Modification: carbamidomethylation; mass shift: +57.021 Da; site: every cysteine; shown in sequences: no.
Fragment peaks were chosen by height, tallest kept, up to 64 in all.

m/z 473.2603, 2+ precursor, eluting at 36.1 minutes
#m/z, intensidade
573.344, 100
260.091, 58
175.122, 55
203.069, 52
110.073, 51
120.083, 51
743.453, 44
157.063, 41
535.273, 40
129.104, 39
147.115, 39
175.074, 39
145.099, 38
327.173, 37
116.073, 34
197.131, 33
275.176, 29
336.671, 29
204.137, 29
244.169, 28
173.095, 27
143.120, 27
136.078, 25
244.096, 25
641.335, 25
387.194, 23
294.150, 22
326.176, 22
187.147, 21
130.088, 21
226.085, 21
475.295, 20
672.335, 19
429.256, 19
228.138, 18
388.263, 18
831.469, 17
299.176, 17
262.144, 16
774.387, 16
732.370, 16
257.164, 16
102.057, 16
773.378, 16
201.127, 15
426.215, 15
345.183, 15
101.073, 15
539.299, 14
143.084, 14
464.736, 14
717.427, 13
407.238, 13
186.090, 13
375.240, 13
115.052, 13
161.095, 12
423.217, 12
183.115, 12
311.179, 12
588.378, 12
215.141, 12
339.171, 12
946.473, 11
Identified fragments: 147.115 y1; 204.137 y2; 275.176 y3; 388.263 y4; 573.344 y6; 743.453 y8; 203.069 b2; 260.091 b3; 129.104 y1-H2O; 130.088 y1-NH3; 257.164 y3-H2O; 175.074 a2; 228.138 int. GLG; 299.176 int. LGQ; 101.073 imm Q
Rank 1: SDGLGQLAGK
Certainty: confident, 99%
Modifications: none
Theoretical neutral mass: 944.4927 Da
Precursor error: +14.1 ppm
Bond coverage: 7 of 9
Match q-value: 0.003
Precursor neutral mass: 944.506 Da
Cleavage: one end was not made by the enzyme

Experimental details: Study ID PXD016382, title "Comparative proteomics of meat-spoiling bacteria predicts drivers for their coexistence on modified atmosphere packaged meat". Recorded for this sample: material: bacterial cells; medium: meat simulation medium; time: exponential growth phase. Digestion was done with trypsin. Instrument used: Q Exactive HF-X. Fragmentation used: HCD.